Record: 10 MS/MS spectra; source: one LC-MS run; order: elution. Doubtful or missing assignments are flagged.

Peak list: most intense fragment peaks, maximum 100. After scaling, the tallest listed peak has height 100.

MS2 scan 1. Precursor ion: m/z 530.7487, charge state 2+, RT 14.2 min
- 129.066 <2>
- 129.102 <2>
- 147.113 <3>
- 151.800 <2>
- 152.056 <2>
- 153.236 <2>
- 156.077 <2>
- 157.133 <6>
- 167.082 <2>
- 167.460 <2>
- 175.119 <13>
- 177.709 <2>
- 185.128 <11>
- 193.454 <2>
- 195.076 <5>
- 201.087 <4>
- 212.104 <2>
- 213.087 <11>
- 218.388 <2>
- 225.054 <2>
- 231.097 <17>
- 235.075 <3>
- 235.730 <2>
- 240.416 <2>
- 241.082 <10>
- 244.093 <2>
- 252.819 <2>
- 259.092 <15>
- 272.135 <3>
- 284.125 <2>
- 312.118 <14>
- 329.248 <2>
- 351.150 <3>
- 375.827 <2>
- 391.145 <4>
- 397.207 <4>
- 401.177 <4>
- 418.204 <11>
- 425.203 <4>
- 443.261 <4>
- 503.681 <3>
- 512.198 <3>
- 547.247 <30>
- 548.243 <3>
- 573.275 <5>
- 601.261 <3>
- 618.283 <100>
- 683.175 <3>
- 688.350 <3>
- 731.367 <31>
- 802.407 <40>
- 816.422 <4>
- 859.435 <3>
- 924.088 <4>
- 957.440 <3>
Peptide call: EEALAENER
Estimated confidence: 99%
Monoisotopic mass: 1059.4833 Da
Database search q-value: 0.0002
Fragment annotation:
AL-CO internal: 157.133
y1+: 175.119
AL internal: 185.128
EA internal: 201.087
a2+: 231.097
b2-H2O+: 241.082
EN internal: 244.093
b2+: 259.092
b3-H2O+: 312.118
y3-NH3+: 401.177
y3+: 418.204
b4-H2O+: 425.203
y4+: 547.247
y5-NH3+: 601.261
y5+: 618.283
y6+: 731.367
y7+: 802.407

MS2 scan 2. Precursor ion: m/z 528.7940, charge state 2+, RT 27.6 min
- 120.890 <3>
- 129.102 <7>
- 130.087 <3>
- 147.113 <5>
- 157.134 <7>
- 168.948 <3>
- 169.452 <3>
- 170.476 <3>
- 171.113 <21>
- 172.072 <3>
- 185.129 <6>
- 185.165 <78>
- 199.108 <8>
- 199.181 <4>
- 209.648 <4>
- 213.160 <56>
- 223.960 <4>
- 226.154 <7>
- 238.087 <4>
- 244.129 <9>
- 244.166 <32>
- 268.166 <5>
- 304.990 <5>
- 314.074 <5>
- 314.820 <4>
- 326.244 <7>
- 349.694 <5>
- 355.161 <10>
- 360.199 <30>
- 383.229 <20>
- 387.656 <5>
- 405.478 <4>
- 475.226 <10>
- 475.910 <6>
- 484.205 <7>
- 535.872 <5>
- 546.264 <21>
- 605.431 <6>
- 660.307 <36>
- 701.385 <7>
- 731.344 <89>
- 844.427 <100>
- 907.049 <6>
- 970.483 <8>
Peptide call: VLLANADNAR
Estimated confidence: 99%
Monoisotopic mass: 1055.5724 Da
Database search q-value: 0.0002
Fragment annotation:
LA-CO internal: 157.134
LA internal: 185.129
a2+: 185.165
b2+: 213.160
b3+: 326.244
y3+: 360.199
y4+: 475.226
y5+: 546.264
y6+: 660.307
y7+: 731.344
y8+: 844.427

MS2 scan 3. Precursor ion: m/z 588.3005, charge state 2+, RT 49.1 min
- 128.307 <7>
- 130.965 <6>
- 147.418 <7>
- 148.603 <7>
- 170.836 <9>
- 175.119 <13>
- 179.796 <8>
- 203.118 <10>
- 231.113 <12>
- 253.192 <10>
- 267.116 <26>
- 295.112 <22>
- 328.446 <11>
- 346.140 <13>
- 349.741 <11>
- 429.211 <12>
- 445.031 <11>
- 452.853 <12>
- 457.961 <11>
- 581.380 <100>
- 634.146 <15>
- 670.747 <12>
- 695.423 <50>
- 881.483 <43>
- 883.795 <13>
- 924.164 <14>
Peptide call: M[Oxidation]FDANPPVLR
Estimated confidence: 90%
Monoisotopic mass: 1174.5805 Da
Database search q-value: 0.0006
Fragment annotation:
y1+: 175.119
b2-CH4SO+: 231.113
a2+: 267.116
b2+: 295.112
b3-CH4SO+: 346.140
y5+: 581.380
y6+: 695.423
y8+: 881.483

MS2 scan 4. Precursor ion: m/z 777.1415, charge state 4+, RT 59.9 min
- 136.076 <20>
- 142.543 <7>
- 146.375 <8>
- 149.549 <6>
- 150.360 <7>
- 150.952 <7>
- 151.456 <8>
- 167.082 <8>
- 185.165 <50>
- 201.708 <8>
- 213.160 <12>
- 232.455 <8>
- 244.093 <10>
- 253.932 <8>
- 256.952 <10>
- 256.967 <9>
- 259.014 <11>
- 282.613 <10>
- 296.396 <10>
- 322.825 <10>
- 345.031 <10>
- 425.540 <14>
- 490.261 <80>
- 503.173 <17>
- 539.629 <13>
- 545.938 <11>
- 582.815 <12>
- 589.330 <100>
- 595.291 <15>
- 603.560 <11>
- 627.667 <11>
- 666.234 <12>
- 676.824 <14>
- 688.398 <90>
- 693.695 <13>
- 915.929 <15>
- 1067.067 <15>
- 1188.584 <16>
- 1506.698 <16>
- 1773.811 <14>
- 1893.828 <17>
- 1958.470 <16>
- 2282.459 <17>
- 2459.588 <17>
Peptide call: VIENAEGDRTTPSIVAYTGDNDVVVGQSAK
Estimated confidence: 60%
Alternatives: another sequence or form 40%
Fragment annotation:
imm Y: 136.076
a2+: 185.165
b2+: 213.160
EN internal: 244.093
y5+: 490.261
y6+: 589.330
b13-H2O++: 676.824
y7+: 688.398
y12+: 1188.584
y15-NH3+: 1506.698

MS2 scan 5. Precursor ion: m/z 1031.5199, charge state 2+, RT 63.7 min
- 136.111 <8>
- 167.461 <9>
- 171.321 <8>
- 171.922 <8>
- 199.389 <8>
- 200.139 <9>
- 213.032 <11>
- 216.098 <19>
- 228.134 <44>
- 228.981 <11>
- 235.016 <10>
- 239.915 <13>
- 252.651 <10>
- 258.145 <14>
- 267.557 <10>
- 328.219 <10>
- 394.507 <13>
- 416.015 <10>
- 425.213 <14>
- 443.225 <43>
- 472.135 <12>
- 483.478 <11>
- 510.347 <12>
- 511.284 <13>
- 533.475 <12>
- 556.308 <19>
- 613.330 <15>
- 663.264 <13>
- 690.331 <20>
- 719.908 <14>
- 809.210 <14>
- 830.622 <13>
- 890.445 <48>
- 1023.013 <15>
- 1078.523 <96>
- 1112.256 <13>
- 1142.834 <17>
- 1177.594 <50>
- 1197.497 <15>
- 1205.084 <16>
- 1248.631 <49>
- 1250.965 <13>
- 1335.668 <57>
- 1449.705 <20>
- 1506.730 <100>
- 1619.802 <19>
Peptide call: INTNIGNSAVTSSIADEVEK
Estimated confidence: 99%
Monoisotopic mass: 2061.0226 Da
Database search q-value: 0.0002
Fragment annotation:
a2+: 200.139
NT internal: 216.098
b2+: 228.134
y2-H2O+: 258.145
b4-H2O+: 425.213
b4+: 443.225
b5+: 556.308
b6+: 613.330
y6+: 690.331
y8+: 890.445
p-NH3++: 1023.013
y10+: 1078.523
y11+: 1177.594
y12+: 1248.631
y13+: 1335.668
y14+: 1449.705
y15+: 1506.730
y16+: 1619.802

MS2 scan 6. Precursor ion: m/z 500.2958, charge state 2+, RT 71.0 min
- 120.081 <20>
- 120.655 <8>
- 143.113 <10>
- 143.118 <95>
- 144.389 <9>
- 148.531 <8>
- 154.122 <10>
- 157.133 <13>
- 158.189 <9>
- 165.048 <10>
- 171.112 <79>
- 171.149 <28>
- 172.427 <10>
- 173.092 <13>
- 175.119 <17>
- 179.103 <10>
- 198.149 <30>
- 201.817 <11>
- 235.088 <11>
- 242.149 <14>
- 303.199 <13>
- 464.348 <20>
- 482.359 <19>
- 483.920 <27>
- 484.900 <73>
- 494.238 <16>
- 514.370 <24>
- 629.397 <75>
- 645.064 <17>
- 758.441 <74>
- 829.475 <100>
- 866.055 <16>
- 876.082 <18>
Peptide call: GLAEDLLLR
Estimated confidence: 99%
Monoisotopic mass: 998.5760 Da
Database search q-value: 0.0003
Fragment annotation:
a2+: 143.118
b2+: 171.112
y1+: 175.119
b3+: 242.149
y4+: 514.370
y5+: 629.397
y6+: 758.441
y7+: 829.475

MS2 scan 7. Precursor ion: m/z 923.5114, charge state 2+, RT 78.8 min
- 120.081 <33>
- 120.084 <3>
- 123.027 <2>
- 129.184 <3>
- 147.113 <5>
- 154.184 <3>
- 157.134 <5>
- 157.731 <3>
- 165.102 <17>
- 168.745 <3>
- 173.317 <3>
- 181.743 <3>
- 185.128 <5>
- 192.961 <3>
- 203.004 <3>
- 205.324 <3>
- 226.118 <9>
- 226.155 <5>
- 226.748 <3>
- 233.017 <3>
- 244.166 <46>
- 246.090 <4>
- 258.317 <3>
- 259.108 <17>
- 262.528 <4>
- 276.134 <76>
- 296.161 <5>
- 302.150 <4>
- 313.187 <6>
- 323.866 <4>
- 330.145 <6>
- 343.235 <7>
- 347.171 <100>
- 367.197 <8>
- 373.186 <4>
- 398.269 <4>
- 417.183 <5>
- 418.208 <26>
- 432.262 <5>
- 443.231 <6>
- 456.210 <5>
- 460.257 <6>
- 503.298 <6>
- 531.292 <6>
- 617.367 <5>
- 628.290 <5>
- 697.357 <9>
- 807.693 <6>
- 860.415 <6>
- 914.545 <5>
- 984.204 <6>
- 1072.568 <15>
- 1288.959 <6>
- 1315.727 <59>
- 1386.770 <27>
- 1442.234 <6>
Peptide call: FQAIAPQTEAGLYLVPK
Estimated confidence: 90%
Monoisotopic mass: 1845.0036 Da
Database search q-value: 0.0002
Fragment annotation:
imm F: 120.081
y1+: 147.113
AI-CO internal: 157.134
AI internal: 185.128
PQ internal: 226.118
y2-H2O+: 226.155
y2+: 244.166
b2-NH3+: 259.108
b2+: 276.134
QAI internal: 313.187
b3-NH3+: 330.145
y3+: 343.235
b3+: 347.171
a4+: 432.262
b4-NH3+: 443.231
PQTE internal: 456.210
b4+: 460.257
a5+: 503.298
b5+: 531.292
y12+: 1315.727
y13+: 1386.770

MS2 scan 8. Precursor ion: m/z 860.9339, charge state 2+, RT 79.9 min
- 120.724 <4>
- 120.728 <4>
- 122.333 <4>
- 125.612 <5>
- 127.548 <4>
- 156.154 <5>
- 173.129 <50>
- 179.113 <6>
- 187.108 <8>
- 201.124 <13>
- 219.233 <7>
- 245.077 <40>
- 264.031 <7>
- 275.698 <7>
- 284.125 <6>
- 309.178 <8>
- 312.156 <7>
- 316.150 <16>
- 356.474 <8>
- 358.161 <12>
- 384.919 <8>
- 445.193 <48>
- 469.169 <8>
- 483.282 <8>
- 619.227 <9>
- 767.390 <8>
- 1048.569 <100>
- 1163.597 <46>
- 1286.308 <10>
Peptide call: SLDEIDPALLETYNK
Estimated confidence: 90%
Monoisotopic mass: 1719.8567 Da
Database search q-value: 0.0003
Fragment annotation:
a2+: 173.129
b2+: 201.124
DE internal: 245.077
DPA internal: 284.125
b3+: 316.150
LDE internal: 358.161
b4+: 445.193
y6+: 767.390
y9+: 1048.569
y10+: 1163.597

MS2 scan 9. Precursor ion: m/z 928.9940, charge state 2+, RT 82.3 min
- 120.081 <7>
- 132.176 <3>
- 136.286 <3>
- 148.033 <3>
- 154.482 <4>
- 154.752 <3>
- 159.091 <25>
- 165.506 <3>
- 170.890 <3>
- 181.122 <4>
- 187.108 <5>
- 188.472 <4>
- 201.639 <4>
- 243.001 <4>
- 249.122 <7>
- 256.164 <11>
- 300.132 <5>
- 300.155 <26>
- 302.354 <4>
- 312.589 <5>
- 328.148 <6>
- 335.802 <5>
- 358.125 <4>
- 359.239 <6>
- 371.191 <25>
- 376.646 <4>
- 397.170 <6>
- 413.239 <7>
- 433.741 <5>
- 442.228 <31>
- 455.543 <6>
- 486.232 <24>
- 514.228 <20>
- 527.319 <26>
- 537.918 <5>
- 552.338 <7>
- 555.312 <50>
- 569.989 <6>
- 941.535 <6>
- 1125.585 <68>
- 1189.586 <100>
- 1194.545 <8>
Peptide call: IGELAAIPTGLAEM[Oxidation]DIAR
Estimated confidence: 90%
Monoisotopic mass: 1855.9713 Da
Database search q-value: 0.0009
Fragment annotation:
LAA internal: 256.164
b3+: 300.155
y3+: 359.239
GELA internal: 371.191
b4+: 413.239
a6+: 527.319
b6+: 555.312
y11-CH4SO+: 1125.585
y11+: 1189.586

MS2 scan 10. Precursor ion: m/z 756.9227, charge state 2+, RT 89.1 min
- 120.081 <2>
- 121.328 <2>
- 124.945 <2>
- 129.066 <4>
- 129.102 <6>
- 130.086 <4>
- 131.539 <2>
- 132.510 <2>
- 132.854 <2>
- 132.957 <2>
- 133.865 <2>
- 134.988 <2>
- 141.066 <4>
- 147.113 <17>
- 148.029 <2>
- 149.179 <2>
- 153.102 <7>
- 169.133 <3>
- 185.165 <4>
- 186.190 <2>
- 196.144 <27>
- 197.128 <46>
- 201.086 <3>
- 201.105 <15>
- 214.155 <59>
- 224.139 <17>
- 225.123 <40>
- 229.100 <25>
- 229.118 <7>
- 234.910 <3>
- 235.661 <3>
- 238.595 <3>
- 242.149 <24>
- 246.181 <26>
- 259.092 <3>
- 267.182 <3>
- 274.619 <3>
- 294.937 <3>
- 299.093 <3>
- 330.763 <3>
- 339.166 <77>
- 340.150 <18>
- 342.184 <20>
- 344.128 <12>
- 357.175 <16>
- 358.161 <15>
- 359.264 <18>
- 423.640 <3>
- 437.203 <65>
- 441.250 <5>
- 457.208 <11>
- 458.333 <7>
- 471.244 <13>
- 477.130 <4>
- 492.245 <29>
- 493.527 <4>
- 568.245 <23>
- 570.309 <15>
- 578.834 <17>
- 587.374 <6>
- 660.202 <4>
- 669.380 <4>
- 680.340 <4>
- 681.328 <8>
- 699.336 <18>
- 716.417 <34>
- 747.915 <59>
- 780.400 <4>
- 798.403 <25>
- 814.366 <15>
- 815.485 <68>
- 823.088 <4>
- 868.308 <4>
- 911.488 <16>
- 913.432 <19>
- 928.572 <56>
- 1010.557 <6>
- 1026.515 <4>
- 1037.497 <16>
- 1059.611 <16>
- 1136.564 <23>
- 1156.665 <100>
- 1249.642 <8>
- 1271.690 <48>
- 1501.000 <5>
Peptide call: QLDPMLVEEVIVK
Estimated confidence: 99%
Monoisotopic mass: 1511.8269 Da
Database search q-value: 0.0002
Fragment annotation:
y1-H2O+: 129.102
y1-NH3+: 130.086
y1+: 147.113
PM-CO internal: 201.105
a2+: 214.155
b2-H2O+: 224.139
b2-NH3+: 225.123
PM internal: 229.100
LD internal: 229.118
b2+: 242.149
y2+: 246.181
EE internal: 259.092
b3-H2O+: 339.166
b3-NH3+: 340.150
PML internal: 342.184
DPM internal: 344.128
b3+: 357.175
VEE internal: 358.161
y3+: 359.264
b4-NH3+: 437.203
PMLV internal: 441.250
LDPM internal: 457.208
y4+: 458.333
LVEE internal: 471.244
b5-NH3+: 568.245
y10++: 578.834
y5+: 587.374
b6-H2O+: 680.340
b6-NH3+: 681.328
PMLVEE internal: 699.336
y6+: 716.417
p-H2O++: 747.915
b7-NH3+: 780.400
y7+: 815.485
y8+: 928.572
b9-H2O+: 1037.497
y9+: 1059.611
b10-H2O+: 1136.564
y10+: 1156.665
b11-H2O+: 1249.642
y11+: 1271.690

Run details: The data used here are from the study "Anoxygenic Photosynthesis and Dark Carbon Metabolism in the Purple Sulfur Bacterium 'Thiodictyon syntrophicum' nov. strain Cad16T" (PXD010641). Sample origin: Candidatus Thiodictyon syntrophicum str. Cad16. Recorded for this sample: strain: Cad16T; genome: GCA_002813775.1; material: cells from in situ dialysis bag culture; medium: autotrophic Pfennig's medium II; setting: Lake Cadagno chemocline, in situ. Digestion enzyme: trypsin. Instrument = Q Exactive; fragmentation = HCD.